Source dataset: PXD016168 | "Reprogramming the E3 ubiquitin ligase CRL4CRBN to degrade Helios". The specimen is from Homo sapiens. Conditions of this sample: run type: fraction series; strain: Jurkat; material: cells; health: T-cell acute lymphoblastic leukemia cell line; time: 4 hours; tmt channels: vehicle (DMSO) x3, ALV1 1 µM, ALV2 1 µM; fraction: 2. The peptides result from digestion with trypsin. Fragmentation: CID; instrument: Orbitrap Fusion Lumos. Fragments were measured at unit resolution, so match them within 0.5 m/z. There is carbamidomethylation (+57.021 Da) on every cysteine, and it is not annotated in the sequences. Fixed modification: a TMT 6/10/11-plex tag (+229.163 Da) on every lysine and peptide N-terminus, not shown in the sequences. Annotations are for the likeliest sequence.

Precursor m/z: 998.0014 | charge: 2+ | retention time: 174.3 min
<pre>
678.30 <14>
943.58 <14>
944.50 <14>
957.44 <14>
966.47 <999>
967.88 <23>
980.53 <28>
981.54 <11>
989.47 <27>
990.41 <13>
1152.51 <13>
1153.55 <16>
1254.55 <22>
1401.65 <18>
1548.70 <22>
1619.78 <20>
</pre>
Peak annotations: 678.30 [y5]
Putative peptide: M(+15.99)AFFTYPTLTEICR [0.60]
Observed mass: 1993.988 Da